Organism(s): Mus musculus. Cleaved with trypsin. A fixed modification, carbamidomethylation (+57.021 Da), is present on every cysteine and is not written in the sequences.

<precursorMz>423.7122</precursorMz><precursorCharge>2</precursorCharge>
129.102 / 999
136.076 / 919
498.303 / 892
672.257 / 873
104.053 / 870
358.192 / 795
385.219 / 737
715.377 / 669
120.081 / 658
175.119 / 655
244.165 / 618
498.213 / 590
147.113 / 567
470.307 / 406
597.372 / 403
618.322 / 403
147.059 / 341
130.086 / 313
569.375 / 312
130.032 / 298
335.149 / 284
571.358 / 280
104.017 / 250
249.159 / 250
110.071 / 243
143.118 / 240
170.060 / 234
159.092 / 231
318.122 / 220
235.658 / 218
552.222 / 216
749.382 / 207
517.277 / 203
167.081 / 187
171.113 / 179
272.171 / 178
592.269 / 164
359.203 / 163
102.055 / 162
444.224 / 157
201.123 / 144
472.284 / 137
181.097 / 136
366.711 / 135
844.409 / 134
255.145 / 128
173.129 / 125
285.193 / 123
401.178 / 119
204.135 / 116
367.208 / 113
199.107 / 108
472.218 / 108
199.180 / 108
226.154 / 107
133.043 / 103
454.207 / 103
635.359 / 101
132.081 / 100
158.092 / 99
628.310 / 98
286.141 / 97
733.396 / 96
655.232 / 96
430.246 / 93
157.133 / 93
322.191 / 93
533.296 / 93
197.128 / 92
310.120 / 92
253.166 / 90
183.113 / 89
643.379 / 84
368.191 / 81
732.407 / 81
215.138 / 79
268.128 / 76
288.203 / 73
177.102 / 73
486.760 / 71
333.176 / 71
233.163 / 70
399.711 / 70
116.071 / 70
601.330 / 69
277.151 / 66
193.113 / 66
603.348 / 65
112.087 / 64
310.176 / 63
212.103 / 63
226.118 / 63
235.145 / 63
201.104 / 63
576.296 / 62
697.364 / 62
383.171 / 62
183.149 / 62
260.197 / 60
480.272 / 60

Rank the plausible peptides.
MPTSWPK (confidence 99%)

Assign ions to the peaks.
- y1, 147.113
- y2, 244.165
- y3, 430.246
- y4, 517.277
- y5, 618.322
- y6, 715.377
- y6^2, 358.192
- y1-18, 129.102
- y1-17, 130.086
- y2-18, 226.154
- y6-18, 697.364
- a2, 201.104
- int PTS-18, 268.128
- int PTS, 286.141
- int PTSW, 472.218
- Imm-M, 104.053
- Imm-W, 159.092
Looks chimeric with: WLKDQELSPR [z=3] - y1 175.119, y2 272.171, y3 359.203, y4 472.284, y5 601.330, y7 844.409